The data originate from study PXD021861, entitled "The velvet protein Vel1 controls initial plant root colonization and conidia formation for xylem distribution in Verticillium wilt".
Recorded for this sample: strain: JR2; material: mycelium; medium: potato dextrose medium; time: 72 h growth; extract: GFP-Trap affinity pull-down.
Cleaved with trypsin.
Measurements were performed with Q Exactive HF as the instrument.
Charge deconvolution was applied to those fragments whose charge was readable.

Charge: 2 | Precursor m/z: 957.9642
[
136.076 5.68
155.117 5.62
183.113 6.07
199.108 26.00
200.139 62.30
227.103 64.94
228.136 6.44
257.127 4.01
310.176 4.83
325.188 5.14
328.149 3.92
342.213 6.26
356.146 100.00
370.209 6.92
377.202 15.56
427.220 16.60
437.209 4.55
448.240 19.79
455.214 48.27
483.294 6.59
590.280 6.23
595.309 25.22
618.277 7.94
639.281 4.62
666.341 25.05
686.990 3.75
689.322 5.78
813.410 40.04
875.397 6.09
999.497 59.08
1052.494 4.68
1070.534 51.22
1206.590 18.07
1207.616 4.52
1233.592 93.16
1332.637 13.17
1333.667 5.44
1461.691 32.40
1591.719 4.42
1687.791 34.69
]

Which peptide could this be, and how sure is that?
1. NLPEEVYAWFAFATEK, probability 0.99

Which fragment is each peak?
136.076 = imm Y, 199.108 = int PE-CO, 200.139 = a_2, 227.103 = int PE, 228.136 = b_2, 325.188 = b_3, 356.146 = int PEE, 377.202 = y_3, 437.209 = b_4-NH3, 448.240 = y_4, 455.214 = int PEEV, 595.309 = y_5, 618.277 = int PEEVY, 666.341 = y_6, 813.410 = y_7, 999.497 = y_8, 1070.534 = y_9, 1233.592 = y_10, 1332.637 = y_11, 1461.691 = y_12, 1687.791 = y_14

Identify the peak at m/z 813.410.
Ion y_7 is the peak at m/z 813.410: the last 7 residues (FAFATEK), charge 1+.

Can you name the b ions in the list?
b2 and b3.

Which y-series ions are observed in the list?
y3, y4, y5, y6, y7, y8, y9, y10, y11, y12 and y14.